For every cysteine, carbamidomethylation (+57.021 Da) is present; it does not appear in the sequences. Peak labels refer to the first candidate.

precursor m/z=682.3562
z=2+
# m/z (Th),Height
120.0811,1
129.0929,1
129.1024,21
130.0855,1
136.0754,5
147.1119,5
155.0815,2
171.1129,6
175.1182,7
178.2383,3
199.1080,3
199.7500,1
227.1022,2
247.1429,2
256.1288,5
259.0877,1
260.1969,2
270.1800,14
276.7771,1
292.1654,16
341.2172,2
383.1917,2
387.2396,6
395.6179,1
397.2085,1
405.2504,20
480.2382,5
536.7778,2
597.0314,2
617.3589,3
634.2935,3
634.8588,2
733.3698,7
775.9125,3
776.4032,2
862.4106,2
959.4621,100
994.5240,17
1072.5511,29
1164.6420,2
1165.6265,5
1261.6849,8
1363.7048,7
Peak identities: 136.0754 is imm Y, 171.1129 is int VA, 175.1182 is y1, 199.1080 is int PE-CO, 227.1022 is int PE, 292.1654 is b2, 387.2396 is b3-H2O, 397.2085 is int PEVA, 405.2504 is b3, 480.2382 is y8²⁺, 536.7778 is y9²⁺, 634.2935 is y5, 733.3698 is y6, 862.4106 is y7, 959.4621 is y8, 1072.5511 is y9, 1363.7048 is precursor
Best match: YKLPEVALCDR, 0.99
Chemical formula: C60H98N16O18S | Monoisotopic mass: 1362.6966 Da | Precursor error: +0.9 ppm | Bond coverage: 6 of 10 | Source protein: Large ribosomal subunit protein uL10m (LOC113493328, A0A7E5VFI8) | Species: Trichoplusia ni | Neutral mass: 1362.698 Da | Order not shown by the fragments: Y1-K2, A7-D10

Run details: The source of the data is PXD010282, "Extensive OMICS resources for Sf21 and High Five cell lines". Species listed for the study: Spodoptera frugiperda and Trichoplusia ni. Recorded for this sample: strain: High Five; material: cells; extract: tryptic peptides, high pH reversed-phase prefractionated; method: MaxQuant Andromeda peak list, HCD FTMS. Proteolytic enzyme: trypsin. Charge deconvolution was applied to those fragments whose charge was readable.